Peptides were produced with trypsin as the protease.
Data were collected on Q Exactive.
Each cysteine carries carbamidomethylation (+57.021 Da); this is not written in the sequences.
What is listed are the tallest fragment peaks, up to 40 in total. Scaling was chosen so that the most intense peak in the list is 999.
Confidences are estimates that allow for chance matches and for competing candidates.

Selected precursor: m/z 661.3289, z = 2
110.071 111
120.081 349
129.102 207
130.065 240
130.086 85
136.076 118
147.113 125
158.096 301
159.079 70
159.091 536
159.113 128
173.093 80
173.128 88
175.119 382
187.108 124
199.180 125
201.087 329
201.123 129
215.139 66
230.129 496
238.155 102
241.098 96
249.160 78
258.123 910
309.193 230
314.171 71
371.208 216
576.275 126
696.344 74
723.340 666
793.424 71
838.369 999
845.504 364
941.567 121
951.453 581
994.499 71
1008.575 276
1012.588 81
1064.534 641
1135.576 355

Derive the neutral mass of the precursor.
Neutral mass = 2 × (m/z − 1.00728) = 1320.643 Da.

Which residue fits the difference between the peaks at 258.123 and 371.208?
The residue mass of leucine or isoleucine (L/I) is 113.084, which matches the gap of 113.085.

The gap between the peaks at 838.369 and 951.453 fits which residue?
The peaks are 113.084 apart, matching leucine or isoleucine (L/I) with residue mass 113.084.

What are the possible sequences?
WALIDFSAQDR, probability 0.99

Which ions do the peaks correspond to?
[(175.12, "y1"), (576.28, "y5"), (723.34, "y6"), (838.37, "y7"), (951.45, "y8"), (1064.53, "y9"), (1135.58, "y10"), (258.12, "b2"), (371.21, "b3"), (230.13, "a2"), (120.08, "Imm-F"), (159.09, "Imm-W")]

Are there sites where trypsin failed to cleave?
The peptide contains none.

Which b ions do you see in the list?
b2 and b3.